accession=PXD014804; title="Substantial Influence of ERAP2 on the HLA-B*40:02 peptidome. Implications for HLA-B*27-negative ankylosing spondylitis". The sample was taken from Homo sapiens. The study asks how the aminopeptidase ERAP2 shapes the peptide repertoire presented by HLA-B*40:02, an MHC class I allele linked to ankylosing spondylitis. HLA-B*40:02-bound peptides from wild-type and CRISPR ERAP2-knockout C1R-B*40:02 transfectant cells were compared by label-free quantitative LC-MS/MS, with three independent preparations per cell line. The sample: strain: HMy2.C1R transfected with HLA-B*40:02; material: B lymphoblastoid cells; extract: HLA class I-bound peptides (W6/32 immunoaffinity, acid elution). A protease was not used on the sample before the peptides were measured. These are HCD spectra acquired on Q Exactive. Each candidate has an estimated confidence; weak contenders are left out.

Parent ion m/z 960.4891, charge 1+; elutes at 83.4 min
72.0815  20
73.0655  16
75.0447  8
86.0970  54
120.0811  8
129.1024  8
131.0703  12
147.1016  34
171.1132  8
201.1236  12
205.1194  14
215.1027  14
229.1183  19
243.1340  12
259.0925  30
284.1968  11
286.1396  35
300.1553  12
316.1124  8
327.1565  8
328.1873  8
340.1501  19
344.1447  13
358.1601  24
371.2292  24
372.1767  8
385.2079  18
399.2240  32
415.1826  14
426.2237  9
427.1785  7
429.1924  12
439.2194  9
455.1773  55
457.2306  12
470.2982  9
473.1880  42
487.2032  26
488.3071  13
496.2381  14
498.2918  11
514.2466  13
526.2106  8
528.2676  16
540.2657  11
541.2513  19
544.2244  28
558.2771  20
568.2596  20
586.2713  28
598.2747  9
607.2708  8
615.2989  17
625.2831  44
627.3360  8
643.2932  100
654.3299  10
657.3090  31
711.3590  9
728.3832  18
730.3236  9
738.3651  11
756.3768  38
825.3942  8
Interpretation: EEVDLGISV - confident
Chemical formula: C41H69N9O17
Mass error: +0.7 ppm
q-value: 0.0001
From protein: Breast carcinoma-amplified sequence 1 (BCAS1, O75363)
Location: 46-54
Stretches of unproven order: S8-V9
Assignments: 205.12 is y2+, 488.31 is y5+, 259.09 is b2+, 358.16 is b3+, 473.19 is b4+, 586.27 is b5+, 643.29 is b6+, 756.38 is b7+, 470.30 is y5-H2O+, 455.18 is b4-H2O+, 568.26 is b5-H2O+, 625.28 is b6-H2O+, 738.37 is b7-H2O+, 825.39 is b8-H2O+, 558.28 is a5+, 615.30 is a6+, 728.38 is a7+, 171.11 is internal-LG, 201.12 is internal-IS, 215.10 is internal-VD, 229.12 is internal-EV, 284.20 is internal-LGI, 286.14 is internal-DLG, 328.19 is internal-VDL, 344.14 is internal-EVD, 371.23 is internal-LGIS, 385.21 is internal-VDLG, 399.22 is internal-DLGI, 457.23 is internal-EVDL, 72.08 is immonium V, 86.10 is immonium L/I